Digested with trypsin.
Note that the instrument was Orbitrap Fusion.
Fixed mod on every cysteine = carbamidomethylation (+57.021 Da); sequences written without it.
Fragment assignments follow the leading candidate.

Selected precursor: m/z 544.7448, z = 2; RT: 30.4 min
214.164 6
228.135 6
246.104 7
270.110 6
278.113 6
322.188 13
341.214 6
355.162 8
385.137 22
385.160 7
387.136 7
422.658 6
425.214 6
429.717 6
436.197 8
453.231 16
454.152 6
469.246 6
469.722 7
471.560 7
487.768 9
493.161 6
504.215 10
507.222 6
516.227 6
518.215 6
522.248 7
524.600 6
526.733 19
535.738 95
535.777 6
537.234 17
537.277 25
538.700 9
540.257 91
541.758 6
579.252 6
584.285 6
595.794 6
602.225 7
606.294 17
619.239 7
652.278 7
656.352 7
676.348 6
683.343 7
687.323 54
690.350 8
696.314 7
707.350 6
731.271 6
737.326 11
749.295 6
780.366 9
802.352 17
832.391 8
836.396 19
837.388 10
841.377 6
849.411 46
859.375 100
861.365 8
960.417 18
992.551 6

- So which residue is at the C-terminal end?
  Arginine, written R.

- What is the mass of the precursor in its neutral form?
  1087.475 Da = 2 × (m/z − 1.00728).

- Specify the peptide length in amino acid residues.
  9 residues in total.

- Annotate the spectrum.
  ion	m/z
y(2) +FR	322.188
y(3) +M	453.231
y(4) +S	540.257
y(5) +F	687.323
y(6) +D	802.352
y(7) +G	859.375
y(8) +T	960.417
y(3)-NH3	436.197
y(4)-H2O	522.248
y(7)-H2O	841.377
b(3)-NH3	270.110
b(4)-NH3	385.137
b(6)-NH3	619.239
b(7)-H2O	749.295
prec-H2O++	535.738

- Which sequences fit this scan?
  QTGDFSMFR
Conf.: secure